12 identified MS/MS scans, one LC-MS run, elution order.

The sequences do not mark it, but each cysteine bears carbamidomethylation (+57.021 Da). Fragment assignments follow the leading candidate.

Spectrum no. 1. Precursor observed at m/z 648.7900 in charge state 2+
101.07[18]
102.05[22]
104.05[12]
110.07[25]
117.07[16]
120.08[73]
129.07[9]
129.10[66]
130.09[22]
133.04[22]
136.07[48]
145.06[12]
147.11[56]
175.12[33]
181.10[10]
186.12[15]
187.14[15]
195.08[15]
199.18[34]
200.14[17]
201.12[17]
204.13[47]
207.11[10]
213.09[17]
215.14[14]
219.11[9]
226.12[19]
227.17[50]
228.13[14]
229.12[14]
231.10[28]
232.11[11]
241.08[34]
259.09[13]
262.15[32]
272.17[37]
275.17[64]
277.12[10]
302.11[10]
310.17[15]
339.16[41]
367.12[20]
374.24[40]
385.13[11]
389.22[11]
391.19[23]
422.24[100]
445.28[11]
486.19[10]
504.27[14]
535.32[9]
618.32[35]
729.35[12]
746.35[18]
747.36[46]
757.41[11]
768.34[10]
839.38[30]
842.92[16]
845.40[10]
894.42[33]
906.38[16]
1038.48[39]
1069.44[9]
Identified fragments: 175.12 -> y(1), 262.15 -> y(2), 391.19 -> y(3), 504.27 -> y(4), 618.32 -> y(5), 747.36 -> y(6), 894.42 -> y(7), 1038.48 -> y(9), 259.09 -> b(2), 906.38 -> b(8), 729.35 -> y(6)-H2O, 241.08 -> b(2)-H2O, 385.13 -> b(4)-H2O, 102.05 -> a(1), 231.10 -> a(2), 120.08 -> imm. F
Best candidate: EEGSFENIESR
How sure: 99%
Could also be: n/a
Chemical formula: C53H81N15O23
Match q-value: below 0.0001
Measured neutral mass: 1295.565 Da

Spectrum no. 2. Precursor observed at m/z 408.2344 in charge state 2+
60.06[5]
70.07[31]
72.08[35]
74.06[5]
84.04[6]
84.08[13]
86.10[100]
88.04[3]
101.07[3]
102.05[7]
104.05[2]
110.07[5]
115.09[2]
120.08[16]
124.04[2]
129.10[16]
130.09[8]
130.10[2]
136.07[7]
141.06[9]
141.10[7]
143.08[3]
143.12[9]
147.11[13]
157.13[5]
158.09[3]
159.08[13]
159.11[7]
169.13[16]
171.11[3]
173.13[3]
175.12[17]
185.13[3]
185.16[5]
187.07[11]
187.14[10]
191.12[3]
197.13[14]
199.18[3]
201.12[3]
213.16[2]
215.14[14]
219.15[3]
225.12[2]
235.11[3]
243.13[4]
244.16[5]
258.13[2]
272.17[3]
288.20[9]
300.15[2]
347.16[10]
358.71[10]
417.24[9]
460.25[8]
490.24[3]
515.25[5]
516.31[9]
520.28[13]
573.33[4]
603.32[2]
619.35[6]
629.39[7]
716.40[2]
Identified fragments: 175.12 -> y(1), 288.20 -> y(2), 417.24 -> y(3), 516.31 -> y(4), 629.39 -> y(5), 187.07 -> b(2), 300.15 -> b(3), 158.09 -> y(1)-NH3, 159.08 -> a(2), 72.08 -> imm. V, 84.04 -> imm. E-H2O, 86.10 -> imm. L/I, 102.05 -> imm. E
Best candidate: GELVELR
How sure: 98%
Could also be: n/a
Chemical formula: C35H62N10O12
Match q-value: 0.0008
Measured neutral mass: 814.454 Da

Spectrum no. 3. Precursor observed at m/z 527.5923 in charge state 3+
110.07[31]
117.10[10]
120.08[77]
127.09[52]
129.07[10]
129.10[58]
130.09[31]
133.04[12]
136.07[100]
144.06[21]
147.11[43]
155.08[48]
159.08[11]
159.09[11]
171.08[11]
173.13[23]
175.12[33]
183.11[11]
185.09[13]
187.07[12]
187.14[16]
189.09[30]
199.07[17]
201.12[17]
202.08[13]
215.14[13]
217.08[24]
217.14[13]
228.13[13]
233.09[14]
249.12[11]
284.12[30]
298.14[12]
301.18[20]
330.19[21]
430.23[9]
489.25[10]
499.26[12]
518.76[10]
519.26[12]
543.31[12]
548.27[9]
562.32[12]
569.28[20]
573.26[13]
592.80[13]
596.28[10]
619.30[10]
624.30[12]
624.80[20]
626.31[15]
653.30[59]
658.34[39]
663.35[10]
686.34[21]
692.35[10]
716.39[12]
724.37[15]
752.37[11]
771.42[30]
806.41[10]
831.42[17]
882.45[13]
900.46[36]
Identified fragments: 175.12 -> y(1), 806.41 -> y(6), 518.76 -> y(8)++, 569.28 -> y(9)++, 217.08 -> b(2), 624.30 -> y(10)-H2O++, 624.80 -> y(10)-NH3++, 199.07 -> b(2)-H2O, 298.14 -> b(3)-H2O, 189.09 -> a(2), 519.26 -> y(8)++ isotope
Best candidate: DTVQTTEDQIM(+15.99)KR
How sure: 90%
Could also be: n/a
Chemical formula: C63H109N19O26S
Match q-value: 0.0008
Measured neutral mass: 1579.755 Da

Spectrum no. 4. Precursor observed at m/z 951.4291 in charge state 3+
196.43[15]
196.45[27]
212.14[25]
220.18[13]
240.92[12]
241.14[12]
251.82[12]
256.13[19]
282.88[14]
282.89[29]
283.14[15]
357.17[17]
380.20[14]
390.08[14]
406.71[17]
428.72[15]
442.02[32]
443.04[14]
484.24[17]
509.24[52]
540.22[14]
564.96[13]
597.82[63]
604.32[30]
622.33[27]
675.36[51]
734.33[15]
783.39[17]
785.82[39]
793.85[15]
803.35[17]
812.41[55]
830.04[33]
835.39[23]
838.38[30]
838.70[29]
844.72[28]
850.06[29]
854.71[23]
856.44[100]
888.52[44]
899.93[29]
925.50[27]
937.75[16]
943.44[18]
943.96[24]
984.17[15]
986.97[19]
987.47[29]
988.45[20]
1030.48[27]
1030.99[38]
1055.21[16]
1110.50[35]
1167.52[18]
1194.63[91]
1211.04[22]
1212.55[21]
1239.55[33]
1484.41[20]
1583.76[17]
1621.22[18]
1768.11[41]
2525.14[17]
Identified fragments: 604.32 -> y(5), 675.36 -> y(6), 812.41 -> y(7), 406.71 -> y(7)++, 925.50 -> y(8), 1194.63 -> y(11), 597.82 -> y(11)++, 899.93 -> y(17)++, 986.97 -> y(19)++, 1030.48 -> y(20)++, 1110.50 -> y(21)++, 1167.52 -> y(22)++, 1211.04 -> y(23)++, 1239.55 -> y(24)++, 783.39 -> y(15)-NH3++, 256.13 -> b(3)-H2O, 357.17 -> b(4)-H2O, 987.47 -> y(19)++ isotope, 1030.99 -> y(20)++ isotope
Best candidate: VSSTGSNCSSSSEGETTPTALHAGICVR
How sure: 99%
Could also be: n/a
Chemical formula: C112H186N36O47S2
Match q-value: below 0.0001
Measured neutral mass: 2851.265 Da

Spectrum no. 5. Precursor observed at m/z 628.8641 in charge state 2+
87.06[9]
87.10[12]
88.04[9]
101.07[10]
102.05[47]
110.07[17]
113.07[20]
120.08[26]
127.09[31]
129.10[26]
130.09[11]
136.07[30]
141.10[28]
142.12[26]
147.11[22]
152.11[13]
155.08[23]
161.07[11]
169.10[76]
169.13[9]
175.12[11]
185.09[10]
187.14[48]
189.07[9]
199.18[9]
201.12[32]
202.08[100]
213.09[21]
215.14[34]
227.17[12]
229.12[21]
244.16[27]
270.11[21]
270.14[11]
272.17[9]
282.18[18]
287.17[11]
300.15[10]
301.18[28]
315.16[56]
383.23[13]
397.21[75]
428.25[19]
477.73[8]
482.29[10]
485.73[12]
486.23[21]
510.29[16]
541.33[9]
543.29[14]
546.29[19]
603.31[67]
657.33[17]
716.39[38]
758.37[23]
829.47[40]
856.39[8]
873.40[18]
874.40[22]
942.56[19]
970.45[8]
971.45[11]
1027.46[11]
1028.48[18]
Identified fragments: 147.11 -> y(1), 546.29 -> y(6), 603.31 -> y(7), 716.39 -> y(8), 829.47 -> y(9), 942.56 -> y(10), 202.08 -> b(2), 315.16 -> b(3), 428.25 -> b(4), 541.33 -> b(5), 129.10 -> y(1)-H2O, 130.09 -> y(1)-NH3, 287.17 -> a(3), 87.06 -> imm. N
Best candidate: SNIILLGPTGSGK
How sure: 99%
Could also be: n/a
Chemical formula: C55H97N15O18
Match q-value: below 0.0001
Measured neutral mass: 1255.714 Da
Apparently also in the isolation window: LTPAIDIEGPDTNNQGPK, charge 3, m/z 627.32; its peaks: 215.14 -> b(2), 244.16 -> y(2), 301.18 -> y(3), 383.23 -> b(4), 543.29 -> y(5), 657.33 -> y(6), 758.37 -> y(7), 873.40 -> y(8), 970.45 -> y(9)

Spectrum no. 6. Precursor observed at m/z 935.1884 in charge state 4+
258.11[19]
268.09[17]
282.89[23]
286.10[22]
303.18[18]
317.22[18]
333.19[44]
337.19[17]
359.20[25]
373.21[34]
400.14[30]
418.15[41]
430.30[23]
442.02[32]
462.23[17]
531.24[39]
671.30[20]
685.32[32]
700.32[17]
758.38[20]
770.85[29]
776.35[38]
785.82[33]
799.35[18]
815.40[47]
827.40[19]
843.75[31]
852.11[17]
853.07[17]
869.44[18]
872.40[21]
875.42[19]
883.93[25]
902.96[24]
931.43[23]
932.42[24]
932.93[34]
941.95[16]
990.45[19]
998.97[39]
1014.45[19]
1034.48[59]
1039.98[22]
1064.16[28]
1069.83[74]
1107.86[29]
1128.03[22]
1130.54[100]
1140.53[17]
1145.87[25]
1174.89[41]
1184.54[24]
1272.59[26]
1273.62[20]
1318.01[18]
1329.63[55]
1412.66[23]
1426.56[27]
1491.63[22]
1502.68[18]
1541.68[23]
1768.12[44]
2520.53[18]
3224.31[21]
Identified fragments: 333.19 -> y(2), 462.23 -> y(3), 1130.54 -> y(10), 770.85 -> y(14)++, 827.40 -> y(15)++, 883.93 -> y(16)++, 998.97 -> y(18)++, 1034.48 -> y(19)++, 1069.83 -> y(30)+++, 418.15 -> b(4), 531.24 -> b(5), 875.42 -> y(16)-NH3++, 990.45 -> y(18)-NH3++, 286.10 -> b(3)-H2O, 400.14 -> b(4)-H2O
Best candidate: DTSNIGQERVDGVNGQADDLIESGHPENASVAEWK
How sure: 90%
Could also be: n/a
Chemical formula: C155H241N47O61
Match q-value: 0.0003
Measured neutral mass: 3736.724 Da

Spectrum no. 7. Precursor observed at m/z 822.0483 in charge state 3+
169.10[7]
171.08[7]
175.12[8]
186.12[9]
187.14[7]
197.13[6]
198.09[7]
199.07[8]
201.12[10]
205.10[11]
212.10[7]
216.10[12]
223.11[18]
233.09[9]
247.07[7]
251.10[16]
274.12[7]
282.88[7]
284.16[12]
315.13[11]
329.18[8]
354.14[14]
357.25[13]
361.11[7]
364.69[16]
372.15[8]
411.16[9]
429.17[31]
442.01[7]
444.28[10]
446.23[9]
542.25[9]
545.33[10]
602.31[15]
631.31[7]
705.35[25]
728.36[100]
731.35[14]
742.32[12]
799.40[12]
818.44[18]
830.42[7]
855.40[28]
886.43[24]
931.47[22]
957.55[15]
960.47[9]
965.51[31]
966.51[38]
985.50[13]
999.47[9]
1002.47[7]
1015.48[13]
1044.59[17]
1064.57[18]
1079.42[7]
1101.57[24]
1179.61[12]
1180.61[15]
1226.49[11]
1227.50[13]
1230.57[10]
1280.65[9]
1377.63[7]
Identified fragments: 175.12 -> y(1), 446.23 -> y(4), 631.31 -> y(6), 728.36 -> y(7), 364.69 -> y(7)++, 799.40 -> y(8), 886.43 -> y(9), 1015.48 -> y(10), 1230.57 -> y(13), 1377.63 -> y(14), 233.09 -> b(2), 205.10 -> a(2), 198.09 -> internal GSA-H2O, 212.10 -> internal PGG, 216.10 -> internal GSA
Best candidate: TMPPGGMTSNIFGSAESAPGQSPSR
How sure: 90%
Could also be: n/a
Chemical formula: C102H162N30O37S2
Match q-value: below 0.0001
Measured neutral mass: 2463.123 Da
Apparently also in the isolation window: MDNTDVFICTSPIK, charge 2, m/z 820.88; its peaks: 247.07 -> b(2), 357.25 -> y(3), 361.11 -> b(3), 444.28 -> y(4), 545.33 -> y(5), 705.35 -> y(6), 818.44 -> y(7), 965.51 -> y(8), 1064.57 -> y(9), 1179.61 -> y(10), 1280.65 -> y(11)

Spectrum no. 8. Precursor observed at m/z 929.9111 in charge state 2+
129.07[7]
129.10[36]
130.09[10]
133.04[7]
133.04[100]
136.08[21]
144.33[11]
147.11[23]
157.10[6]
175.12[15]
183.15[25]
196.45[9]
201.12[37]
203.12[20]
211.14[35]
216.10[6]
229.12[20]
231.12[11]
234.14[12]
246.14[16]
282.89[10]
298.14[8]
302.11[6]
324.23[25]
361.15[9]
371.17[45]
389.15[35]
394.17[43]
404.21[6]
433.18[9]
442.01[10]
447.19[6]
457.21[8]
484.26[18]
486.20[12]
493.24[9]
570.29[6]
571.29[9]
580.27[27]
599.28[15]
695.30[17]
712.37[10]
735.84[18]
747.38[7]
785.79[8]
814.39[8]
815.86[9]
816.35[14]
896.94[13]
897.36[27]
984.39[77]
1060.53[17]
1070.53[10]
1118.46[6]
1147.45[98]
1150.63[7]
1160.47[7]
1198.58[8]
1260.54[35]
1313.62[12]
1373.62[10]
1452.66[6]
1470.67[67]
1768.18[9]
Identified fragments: 147.11 -> y(1), 234.14 -> y(2), 394.17 -> y(3), 493.24 -> y(4), 580.27 -> y(5), 695.30 -> y(6), 897.36 -> y(8), 984.39 -> y(9), 1147.45 -> y(10), 1260.54 -> y(11), 1373.62 -> y(12), 1470.67 -> y(13), 735.84 -> y(13)++, 815.86 -> y(14)++, 229.12 -> b(2), 389.15 -> b(3), 486.20 -> b(4), 599.28 -> b(5), 712.37 -> b(6), 129.10 -> y(1)-H2O, 130.09 -> y(1)-NH3, 1452.66 -> y(13)-H2O, 201.12 -> a(2), 361.15 -> a(3), 571.29 -> a(5), 183.15 -> internal PL-CO, 211.14 -> internal PL, 324.23 -> internal PLL, 371.17 -> internal ICP, 484.26 -> internal ICPL, 133.04 -> imm. C(cam), 136.08 -> imm. Y, 816.35 -> y(14)++ isotope
Best candidate: DICPLLYSSDDSVCSK
How sure: 99%
Could also be: n/a
Chemical formula: C77H123N19O30S2
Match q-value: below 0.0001
Measured neutral mass: 1857.808 Da
Apparently also in the isolation window: MVSDINGAWHTLEGAEK, charge 2, m/z 929.44; its peaks: 231.12 -> b(2), 404.21 -> y(4), 433.18 -> b(4), 747.38 -> y(7), 1070.53 -> y(9), 1198.58 -> y(11)

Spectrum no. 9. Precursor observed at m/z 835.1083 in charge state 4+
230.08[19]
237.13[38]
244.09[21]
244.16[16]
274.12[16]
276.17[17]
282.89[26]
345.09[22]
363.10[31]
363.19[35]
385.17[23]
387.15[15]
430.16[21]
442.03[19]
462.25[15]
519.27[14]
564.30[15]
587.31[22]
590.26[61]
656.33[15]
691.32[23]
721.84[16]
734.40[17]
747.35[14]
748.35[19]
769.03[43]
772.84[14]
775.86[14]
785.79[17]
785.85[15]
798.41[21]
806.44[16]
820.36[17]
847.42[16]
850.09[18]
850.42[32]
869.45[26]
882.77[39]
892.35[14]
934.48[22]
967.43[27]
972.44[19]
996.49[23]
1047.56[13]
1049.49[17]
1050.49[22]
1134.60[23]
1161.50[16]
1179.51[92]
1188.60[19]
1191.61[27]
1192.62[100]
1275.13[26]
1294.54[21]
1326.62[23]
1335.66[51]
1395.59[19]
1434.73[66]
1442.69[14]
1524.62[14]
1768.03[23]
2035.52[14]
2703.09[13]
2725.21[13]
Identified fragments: 363.19 -> y(3), 462.25 -> y(4), 691.32 -> y(6), 820.36 -> y(7), 967.43 -> y(8), 1179.51 -> y(10), 590.26 -> y(10)++, 1294.54 -> y(11), 1395.59 -> y(12), 1524.62 -> y(13), 798.41 -> b(9), 869.45 -> b(10), 1326.62 -> b(14), 1161.50 -> y(10)-H2O, 430.16 -> internal NDEA
Best candidate: AAAGQSVNVAVNDEADDWETDPDFENDVSEK
How sure: 90%
Could also be: n/a
Chemical formula: C139H205N37O59
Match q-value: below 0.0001
Measured neutral mass: 3336.404 Da
Apparently also in the isolation window: VGDDFSLEAGLSASTAK, charge 2, m/z 834.41; its peaks: 387.15 -> b(4), 564.30 -> y(6), 734.40 -> y(8), 934.48 -> y(10), 1047.56 -> y(11), 1134.60 -> y(12)

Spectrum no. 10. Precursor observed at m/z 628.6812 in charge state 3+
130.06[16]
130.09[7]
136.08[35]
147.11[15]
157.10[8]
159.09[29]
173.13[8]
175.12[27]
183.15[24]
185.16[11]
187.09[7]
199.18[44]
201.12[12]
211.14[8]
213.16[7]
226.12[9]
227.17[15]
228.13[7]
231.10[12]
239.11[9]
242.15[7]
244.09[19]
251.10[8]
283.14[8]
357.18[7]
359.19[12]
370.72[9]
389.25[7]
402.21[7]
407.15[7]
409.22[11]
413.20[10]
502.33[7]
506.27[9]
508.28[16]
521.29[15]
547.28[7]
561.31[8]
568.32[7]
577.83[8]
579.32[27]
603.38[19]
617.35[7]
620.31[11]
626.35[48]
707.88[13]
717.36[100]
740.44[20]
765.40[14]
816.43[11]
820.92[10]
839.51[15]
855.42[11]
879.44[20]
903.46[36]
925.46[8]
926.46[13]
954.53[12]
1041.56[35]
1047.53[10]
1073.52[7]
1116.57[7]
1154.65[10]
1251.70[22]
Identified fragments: 175.12 -> y(1), 389.25 -> y(3), 502.33 -> y(4), 603.38 -> y(5), 740.44 -> y(6), 370.72 -> y(6)++, 839.51 -> y(7), 954.53 -> y(8), 1041.56 -> y(9), 521.29 -> y(9)++, 1154.65 -> y(10), 577.83 -> y(10)++, 1251.70 -> y(11), 626.35 -> y(11)++, 707.88 -> y(12)++, 765.40 -> y(13)++, 227.17 -> b(2), 617.35 -> y(11)-H2O++, 820.92 -> y(14)-NH3++, 199.18 -> a(2), 357.18 -> internal LQD, 407.15 -> internal QDY, 413.20 -> internal PISD, 136.08 -> imm. Y
Best candidate: LLQDYPISDVHTILTR
How sure: 99%
Could also be: n/a
Chemical formula: C85H138N22O26
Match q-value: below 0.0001
Measured neutral mass: 1883.022 Da
Apparently also in the isolation window: HTVAVAWGGVSVPNSPFR, charge 3, m/z 627.66; its peaks: 239.11 -> b(2), 409.22 -> b(4), 506.27 -> y(4), 508.28 -> b(5), 579.32 -> b(6), 620.31 -> y(5), 717.36 -> y(6), 816.43 -> y(7), 879.44 -> b(9), 903.46 -> y(8), 1116.57 -> y(11)

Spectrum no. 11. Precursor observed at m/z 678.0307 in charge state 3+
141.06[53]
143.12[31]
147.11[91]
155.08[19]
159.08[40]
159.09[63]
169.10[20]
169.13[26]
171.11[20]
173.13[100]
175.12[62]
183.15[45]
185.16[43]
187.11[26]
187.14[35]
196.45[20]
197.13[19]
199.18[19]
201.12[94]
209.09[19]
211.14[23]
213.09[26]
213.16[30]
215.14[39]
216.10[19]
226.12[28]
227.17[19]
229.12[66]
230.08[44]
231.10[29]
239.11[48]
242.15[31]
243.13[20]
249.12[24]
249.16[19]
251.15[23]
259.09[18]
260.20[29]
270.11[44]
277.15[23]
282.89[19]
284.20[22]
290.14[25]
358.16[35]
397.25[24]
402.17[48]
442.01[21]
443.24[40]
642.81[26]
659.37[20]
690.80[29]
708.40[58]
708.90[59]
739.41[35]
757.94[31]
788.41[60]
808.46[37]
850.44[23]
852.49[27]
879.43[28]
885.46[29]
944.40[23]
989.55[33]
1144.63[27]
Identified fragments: 147.11 -> y(1), 260.20 -> y(2), 397.25 -> y(3), 852.49 -> y(7), 989.55 -> y(8), 708.40 -> y(12)++, 757.94 -> y(13)++, 808.46 -> y(14)++, 159.08 -> b(2), 141.06 -> b(2)-H2O, 270.11 -> b(3)-H2O, 708.90 -> y(12)++ isotope
Best candidate: GTEETVVDIVHNEVIHLK
How sure: 99%
Could also be: n/a
Chemical formula: C89H146N24O30
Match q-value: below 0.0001
Measured neutral mass: 2031.070 Da

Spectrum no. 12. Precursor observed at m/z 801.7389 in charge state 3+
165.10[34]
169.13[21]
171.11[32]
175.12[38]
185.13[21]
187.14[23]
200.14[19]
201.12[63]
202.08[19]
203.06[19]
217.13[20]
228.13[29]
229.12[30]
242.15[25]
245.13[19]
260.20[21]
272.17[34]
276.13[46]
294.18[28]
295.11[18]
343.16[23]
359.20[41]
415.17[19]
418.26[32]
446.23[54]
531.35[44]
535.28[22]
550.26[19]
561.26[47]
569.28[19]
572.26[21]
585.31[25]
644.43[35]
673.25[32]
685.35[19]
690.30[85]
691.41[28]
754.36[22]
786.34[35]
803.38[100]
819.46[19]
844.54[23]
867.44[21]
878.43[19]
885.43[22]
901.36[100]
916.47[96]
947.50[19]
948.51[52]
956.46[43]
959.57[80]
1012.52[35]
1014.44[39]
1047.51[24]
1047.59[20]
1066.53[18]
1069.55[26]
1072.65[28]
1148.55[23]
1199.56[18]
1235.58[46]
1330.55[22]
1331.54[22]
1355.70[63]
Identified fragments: 175.12 -> y(1), 272.17 -> y(2), 359.20 -> y(3), 446.23 -> y(4), 561.26 -> y(5), 690.30 -> y(6), 803.38 -> y(7), 916.47 -> y(8), 1047.51 -> y(9), 1148.55 -> y(10), 1235.58 -> y(11), 171.11 -> b(2), 572.26 -> b(6), 685.35 -> b(7), 885.43 -> b(9), 956.46 -> b(10), 1069.55 -> b(11)
Best candidate: AVSDQAIAEALVSTMLLEDSSPR
How sure: 99%
Could also be: n/a
Chemical formula: C101H171N27O38S
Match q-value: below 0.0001
Measured neutral mass: 2402.195 Da
Apparently also in the isolation window: LNDAFQVLSGALQVEQGNLLFK, charge 3, m/z 802.10; its peaks: 228.13 -> b(2), 294.18 -> y(2), 343.16 -> b(3), 691.41 -> y(6), 819.46 -> y(7), 948.51 -> y(8)

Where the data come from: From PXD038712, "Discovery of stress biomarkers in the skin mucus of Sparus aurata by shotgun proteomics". The sample was taken from Sparus aurata. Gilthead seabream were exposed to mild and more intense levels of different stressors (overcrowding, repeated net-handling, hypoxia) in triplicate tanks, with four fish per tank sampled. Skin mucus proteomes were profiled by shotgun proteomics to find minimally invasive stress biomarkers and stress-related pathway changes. Sample conditions: material: skin mucus; treatment: hypoxia. The digesting enzyme was trypsin. What were the spectra measured on? Q Exactive.